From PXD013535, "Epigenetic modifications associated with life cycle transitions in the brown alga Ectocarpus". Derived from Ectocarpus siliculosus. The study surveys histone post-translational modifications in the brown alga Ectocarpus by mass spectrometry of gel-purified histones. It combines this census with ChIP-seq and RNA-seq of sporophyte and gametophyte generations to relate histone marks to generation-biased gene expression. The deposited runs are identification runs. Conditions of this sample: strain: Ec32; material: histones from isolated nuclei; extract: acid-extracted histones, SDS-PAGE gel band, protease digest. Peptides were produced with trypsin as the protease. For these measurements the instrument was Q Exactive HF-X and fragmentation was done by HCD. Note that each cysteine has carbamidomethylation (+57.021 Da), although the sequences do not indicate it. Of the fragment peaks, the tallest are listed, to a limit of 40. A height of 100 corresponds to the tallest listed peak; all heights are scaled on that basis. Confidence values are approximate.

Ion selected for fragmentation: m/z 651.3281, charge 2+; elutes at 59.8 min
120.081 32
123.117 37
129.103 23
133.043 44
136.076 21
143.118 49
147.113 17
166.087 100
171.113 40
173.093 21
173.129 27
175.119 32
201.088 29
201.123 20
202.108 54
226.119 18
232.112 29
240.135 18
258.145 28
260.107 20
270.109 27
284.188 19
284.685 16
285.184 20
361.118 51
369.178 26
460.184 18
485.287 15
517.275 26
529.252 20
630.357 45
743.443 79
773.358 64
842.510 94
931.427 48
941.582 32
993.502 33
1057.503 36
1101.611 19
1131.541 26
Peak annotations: 143.12 [a2] | 171.11 [b2] | 175.12 [y1] | 240.14 [b3-H2O] | 258.15 [b3] | 773.36 [y6] | 931.43 [y8] | 1131.54 [y10]
First choice: AVSLGTPWDAER [0.90]
Elemental formula: C57H88N16O19 | Precursor mass error: +0.4 ppm | Matched intensity: 22% | Backbone bonds with an ion: 5 of 11 | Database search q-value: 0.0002 | Protein: Uncharacterized protein (Esi_0303_0008, D7FWE0) | Species: Ectocarpus siliculosus | Measured neutral mass: 1300.642 Da | Order not fixed by the main ion series: A1-V2, G5-T6, P7-E11